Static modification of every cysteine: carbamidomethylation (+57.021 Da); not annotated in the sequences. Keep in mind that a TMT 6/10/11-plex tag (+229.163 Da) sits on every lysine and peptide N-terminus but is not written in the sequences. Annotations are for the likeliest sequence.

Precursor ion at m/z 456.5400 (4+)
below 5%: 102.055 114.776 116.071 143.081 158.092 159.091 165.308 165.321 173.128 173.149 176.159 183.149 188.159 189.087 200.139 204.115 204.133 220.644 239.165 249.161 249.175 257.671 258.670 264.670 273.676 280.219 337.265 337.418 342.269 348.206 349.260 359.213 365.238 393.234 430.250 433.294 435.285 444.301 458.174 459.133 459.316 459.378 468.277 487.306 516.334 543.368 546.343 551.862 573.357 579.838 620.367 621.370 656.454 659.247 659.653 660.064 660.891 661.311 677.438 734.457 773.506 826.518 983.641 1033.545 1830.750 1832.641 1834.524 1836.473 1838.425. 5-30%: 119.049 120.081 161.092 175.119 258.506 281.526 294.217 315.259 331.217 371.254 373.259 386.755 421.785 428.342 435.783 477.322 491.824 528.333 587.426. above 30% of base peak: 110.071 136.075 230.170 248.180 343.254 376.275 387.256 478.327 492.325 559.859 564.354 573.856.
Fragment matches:
136.075  imm(Y)
159.091  imm(W)
161.092  internal ST-CO
189.087  internal ST
230.170  whole tag
239.165  y2++
273.676  y3-H2O++
294.217  b1++
376.275  y1
387.256  b2++
435.783  b3++
459.316  y2-H2O
477.322  y2
492.325  b4++
546.343  y3-H2O
564.354  y3
573.856  b5++
587.426  b1
677.438  y4
773.506  b2
983.641  b4
Leading candidate: KWPLYLSTK (very high)
PTMs: only the fixed ones
Molecular formula: C80[13C]12H146N15[15N]3O19
Error: -0.9 ppm
Backbone bonds with an ion: 8 of 8
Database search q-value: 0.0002
From protein: Isocitrate dehydrogenase [NADP], mitochondrial (Idh2, P54071)
Position in protein: 243-251
Protein's organism: Mus musculus
Measured neutral mass: 1822.131 Da

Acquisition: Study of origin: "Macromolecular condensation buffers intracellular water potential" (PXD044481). Taxonomy: Mus musculus. Conditions of this sample: material: primary lung fibroblasts; tmt channels: control, hypoosmotic, hyperosmotic, low temperature, high temperature (duplicates) mixed in one run. The proteins underwent trypsin digestion. Measured on Q Exactive (HCD).